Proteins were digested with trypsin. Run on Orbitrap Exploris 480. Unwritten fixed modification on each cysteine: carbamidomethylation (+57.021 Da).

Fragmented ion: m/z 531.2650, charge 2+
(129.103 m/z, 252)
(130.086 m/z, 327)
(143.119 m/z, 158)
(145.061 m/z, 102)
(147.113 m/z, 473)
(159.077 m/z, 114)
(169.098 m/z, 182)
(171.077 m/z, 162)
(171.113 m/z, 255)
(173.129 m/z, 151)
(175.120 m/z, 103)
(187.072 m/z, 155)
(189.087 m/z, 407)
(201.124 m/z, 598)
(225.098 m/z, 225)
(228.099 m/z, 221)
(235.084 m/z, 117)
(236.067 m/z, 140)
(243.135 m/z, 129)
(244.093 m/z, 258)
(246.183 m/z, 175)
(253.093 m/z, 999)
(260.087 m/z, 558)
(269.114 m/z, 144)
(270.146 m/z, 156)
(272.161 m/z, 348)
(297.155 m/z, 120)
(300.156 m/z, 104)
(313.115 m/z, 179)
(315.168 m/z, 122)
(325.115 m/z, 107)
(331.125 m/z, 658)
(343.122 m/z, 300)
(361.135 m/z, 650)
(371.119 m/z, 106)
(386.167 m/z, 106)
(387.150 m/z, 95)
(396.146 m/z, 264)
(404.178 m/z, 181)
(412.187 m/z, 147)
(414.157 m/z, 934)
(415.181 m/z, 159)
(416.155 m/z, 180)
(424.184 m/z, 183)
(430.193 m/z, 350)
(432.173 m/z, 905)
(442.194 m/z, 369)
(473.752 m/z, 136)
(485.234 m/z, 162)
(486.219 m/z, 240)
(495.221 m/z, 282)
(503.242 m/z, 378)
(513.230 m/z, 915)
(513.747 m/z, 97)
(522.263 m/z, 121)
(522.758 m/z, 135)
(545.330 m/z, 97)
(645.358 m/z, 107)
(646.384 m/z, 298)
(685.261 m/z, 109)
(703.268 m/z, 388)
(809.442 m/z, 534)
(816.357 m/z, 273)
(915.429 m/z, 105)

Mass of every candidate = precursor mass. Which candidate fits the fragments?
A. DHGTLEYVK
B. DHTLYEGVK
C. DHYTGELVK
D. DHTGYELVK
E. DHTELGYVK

The answer is C. Tally of matched b and y ions: 7 for A, 7 for B, 11 for C, 8 for D and 7 for E.

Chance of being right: 99%
Ions assigned:
ion	m/z
y1-H2O	129.103
y1-NH3	130.086
y1	147.113
a2	225.098
b2-H2O	235.084
y2	246.183
b2	253.093
int. GEL	300.156
b3	416.155
y8 2+	473.752
precursor-H2O 2+	522.263
precursor-NH3 2+	522.758
y5	545.330
y6	646.384
b6-H2O	685.261
b6	703.268
y7	809.442
b7	816.357
b8	915.429